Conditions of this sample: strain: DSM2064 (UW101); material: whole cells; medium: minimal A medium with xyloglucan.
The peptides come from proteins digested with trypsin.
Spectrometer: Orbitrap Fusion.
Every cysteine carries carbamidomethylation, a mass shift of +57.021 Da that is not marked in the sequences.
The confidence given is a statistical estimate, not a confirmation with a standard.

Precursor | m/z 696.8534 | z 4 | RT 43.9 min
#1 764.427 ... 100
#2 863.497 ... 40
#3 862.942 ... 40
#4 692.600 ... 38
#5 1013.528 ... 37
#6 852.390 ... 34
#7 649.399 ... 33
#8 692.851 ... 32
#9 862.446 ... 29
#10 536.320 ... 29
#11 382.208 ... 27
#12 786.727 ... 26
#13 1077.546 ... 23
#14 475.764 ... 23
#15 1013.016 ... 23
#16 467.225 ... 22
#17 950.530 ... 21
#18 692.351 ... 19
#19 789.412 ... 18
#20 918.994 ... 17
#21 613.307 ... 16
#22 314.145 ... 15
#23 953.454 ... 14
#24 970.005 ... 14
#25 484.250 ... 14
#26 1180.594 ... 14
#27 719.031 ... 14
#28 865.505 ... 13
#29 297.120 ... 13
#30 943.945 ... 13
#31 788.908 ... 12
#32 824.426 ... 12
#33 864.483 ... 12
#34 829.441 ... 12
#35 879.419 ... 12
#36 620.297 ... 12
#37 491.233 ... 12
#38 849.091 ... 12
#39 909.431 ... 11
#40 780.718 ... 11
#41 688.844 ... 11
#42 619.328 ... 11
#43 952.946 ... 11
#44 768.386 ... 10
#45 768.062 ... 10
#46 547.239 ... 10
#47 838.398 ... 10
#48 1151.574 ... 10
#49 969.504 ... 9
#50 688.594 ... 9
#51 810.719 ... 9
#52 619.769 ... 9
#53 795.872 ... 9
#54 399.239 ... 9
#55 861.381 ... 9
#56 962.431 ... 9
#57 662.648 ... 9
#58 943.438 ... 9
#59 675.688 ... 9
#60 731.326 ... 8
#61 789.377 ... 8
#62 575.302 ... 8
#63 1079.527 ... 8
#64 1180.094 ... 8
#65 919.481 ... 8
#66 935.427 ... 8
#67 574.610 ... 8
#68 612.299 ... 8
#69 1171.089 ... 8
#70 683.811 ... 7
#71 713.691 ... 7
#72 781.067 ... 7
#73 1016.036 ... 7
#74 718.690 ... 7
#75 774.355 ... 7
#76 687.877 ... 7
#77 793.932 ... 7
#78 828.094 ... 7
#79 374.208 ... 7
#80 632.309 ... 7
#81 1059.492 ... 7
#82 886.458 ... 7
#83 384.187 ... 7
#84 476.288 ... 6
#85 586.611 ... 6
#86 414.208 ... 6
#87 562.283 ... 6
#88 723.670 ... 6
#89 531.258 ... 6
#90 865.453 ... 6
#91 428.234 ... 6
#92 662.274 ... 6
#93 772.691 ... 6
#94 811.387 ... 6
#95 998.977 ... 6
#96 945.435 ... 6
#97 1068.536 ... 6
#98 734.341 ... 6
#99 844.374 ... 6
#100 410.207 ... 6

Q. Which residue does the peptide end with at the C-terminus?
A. K = lysine.

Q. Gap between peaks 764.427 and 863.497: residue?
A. Here the gap is 99.070, a match for valine (V) with its residue mass of 99.068.

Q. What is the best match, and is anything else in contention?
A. QANIGFESTLFHDFNLSVDLFNKK
Conf.: 99%

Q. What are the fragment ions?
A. b(3)-NH3 297.120, b(3) 314.145, y(6)-NH3^2+ 374.208, b(4)-NH3 410.207, b(5)-NH3 467.225, y(8)^2+ 475.764, b(5) 484.250, y(4) 536.320, y(14)^3+ 575.302, b(6)-H2O 613.307, y(5) 649.399, y(17)^3+ 675.688, p-H2O^4+ 692.351, p-NH3^4+ 692.600, p-NH3^4+ 13C 692.851, y(18)^3+ 718.690, y(6) 764.427, y(20)^3+ 786.727, y(13)^2+ 788.908, y(13)^2+ 13C 789.412, b(14)-NH3^2+ 795.872, y(21)^3+ 824.426, b(15)-H2O^2+ 852.390, y(14)^2+ 862.446, y(14)^2+ 13C 862.942, y(7) 863.497, b(16)-NH3^2+ 909.431, y(15)^2+ 918.994, y(8) 950.530, b(17)-NH3^2+ 952.946, b(17)-NH3^2+ 13C 953.454, y(16)^2+ 969.504, y(16)^2+ 13C 970.005, y(17)^2+ 1013.016, b(19)-H2O^2+ 1059.492, y(18)-H2O^2+ 1068.536, y(18)^2+ 1077.546, y(20)-NH3^2+ 1171.089

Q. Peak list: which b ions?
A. b3 and b5.

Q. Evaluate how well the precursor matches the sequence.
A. Theoretical m/z 696.8552; mass error -2.6 ppm.

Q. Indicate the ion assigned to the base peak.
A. m/z 764.427 represents y(6), namely the last 6 residues (DLFNKK), charge 1+.

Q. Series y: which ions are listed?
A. y4, y5, y6, y7, y8, y13, y14, y15, y16, y17, y18, y20 and y21.